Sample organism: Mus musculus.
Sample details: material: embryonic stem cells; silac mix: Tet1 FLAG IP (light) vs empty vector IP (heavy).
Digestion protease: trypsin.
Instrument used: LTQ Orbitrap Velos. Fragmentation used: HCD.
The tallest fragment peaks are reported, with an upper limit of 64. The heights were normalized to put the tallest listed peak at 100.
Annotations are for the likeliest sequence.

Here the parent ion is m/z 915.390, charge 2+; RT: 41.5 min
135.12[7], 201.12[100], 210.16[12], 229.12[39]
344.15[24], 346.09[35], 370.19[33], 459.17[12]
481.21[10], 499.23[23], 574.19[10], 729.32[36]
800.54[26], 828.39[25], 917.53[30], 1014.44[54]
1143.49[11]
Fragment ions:
135.12	y1-H2O
201.12	a2
210.16	y2
229.12	b2
344.15	b3
346.09	int. DDD
370.19	y3
459.17	b4
481.21	y4-H2O
499.23	y4
574.19	b5
729.32	y6
828.39	y7
1014.44	y9
1143.49	y10
Leading candidate: DIDDDLEGEVTEEC(+57.02)GK(+6.02)
Conf.: 99%
Next best: none
PTMs: carbamidomethylation on C14 and a heavy SILAC label on K16
Monoisotopic mass: 1828.7616 Da
Matched intensity: 88%
Bonds covered: 11 of 15
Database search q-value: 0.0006
Measured neutral mass: 1828.765 Da
Residues whose order the peaks leave open: D1-I2, G8-E9, T11-E12, G15-K16